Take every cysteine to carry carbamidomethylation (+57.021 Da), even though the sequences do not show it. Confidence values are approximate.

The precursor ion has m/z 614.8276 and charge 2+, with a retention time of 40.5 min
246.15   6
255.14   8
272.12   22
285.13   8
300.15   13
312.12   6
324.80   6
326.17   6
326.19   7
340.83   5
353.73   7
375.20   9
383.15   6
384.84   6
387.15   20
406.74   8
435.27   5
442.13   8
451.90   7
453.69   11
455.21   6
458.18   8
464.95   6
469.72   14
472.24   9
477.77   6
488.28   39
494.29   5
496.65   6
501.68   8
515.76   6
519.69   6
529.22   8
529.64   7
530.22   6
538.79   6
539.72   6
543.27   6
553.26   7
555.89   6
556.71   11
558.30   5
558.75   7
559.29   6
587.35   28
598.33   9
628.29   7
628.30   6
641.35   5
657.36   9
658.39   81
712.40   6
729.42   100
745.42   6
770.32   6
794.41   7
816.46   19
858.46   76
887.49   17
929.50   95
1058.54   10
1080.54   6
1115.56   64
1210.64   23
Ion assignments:
  246.15 y2
  375.20 y3
  488.28 y4
  587.35 y5
  658.39 y6
  729.42 y7
  858.46 y8
  929.50 y9
  1058.54 y10
  1115.56 y11
  300.15 b3
  641.35 y6-NH3
  712.40 y7-NH3
  553.26 b6-H2O
  272.12 internal-AEA
  387.15 internal-GEAE
Top hit: IGEAEAAVIEAR
Confidence in the match: 0.99
Next best: none found
Error: -4.3 ppm
Bonds covered: 10 of 11
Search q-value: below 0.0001
Organism: Bos taurus
Observed mass: 1227.641 Da
Stretches of unproven order: A11-R12

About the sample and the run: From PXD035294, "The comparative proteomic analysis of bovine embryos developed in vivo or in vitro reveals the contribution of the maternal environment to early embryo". The sample analysed here came from Bos taurus. Digestion of the proteins employed trypsin. Run on timsTOF.